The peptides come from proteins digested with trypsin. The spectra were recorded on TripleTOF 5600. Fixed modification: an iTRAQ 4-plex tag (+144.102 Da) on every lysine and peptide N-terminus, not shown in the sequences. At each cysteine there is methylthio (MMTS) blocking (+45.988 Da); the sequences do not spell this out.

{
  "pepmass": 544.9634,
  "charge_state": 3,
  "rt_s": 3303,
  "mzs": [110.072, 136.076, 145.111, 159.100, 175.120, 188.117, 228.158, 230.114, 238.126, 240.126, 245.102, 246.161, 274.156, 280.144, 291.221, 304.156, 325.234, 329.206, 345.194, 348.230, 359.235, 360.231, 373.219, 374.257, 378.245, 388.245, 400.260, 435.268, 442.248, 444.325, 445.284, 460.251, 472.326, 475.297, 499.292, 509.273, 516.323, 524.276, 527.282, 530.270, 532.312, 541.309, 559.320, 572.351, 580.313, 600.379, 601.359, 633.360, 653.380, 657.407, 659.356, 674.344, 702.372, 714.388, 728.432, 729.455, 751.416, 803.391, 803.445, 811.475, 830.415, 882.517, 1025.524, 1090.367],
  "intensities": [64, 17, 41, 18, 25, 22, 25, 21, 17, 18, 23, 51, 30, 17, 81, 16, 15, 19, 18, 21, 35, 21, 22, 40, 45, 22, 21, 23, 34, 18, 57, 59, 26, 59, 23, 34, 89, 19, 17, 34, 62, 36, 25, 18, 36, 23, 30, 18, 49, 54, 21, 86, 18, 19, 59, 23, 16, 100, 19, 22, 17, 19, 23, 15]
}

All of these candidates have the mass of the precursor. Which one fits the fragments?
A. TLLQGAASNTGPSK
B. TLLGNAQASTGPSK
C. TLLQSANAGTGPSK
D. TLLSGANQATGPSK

Choice A, TLLQGAASNTGPSK. Per candidate, the matched b and y ions number 10 for A, 8 for B, 8 for C and 8 for D.

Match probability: 0.90
Fragment ions: 378.245: y_2, 475.297: y_3, 532.312: y_4, 633.360: y_5, 246.161: b_1, 359.235: b_2, 472.326: b_3, 600.379: b_4, 657.407: b_5, 728.432: b_6, 360.231: y_2-H2O, 444.325: a_3, 230.114: int. AAS